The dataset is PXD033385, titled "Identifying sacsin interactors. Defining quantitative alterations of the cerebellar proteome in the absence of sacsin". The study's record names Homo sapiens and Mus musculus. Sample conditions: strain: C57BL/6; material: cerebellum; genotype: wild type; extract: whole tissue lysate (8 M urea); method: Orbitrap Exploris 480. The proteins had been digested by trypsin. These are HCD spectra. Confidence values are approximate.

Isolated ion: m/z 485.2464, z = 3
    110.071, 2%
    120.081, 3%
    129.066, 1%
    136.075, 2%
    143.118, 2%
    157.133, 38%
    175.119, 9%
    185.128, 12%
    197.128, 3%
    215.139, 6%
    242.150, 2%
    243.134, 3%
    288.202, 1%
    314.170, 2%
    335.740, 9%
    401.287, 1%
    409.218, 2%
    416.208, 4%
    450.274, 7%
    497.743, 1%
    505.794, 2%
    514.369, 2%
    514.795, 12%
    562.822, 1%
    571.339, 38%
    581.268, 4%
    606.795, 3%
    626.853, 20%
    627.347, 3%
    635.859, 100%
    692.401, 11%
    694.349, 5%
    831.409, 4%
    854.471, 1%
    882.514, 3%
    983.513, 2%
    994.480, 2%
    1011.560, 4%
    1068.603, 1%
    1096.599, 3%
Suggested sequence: AGIAFYHLGDYAR
Confidence in the match: fairly high
Chemical formula: C68H96N18O18
Share of listed intensity explained: 13%
Bond coverage: 8 of 12
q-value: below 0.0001
Measured neutral mass: 1452.717 Da
Assignments:
110.07	Imm-H
120.08	Imm-F
129.07	b2
136.08	Imm-Y
175.12	y1
242.15	b3
409.22	y3
416.21	y7++
497.74	y8++
581.27	y5
606.80	y10++
694.35	y6
831.41	y7
994.48	y8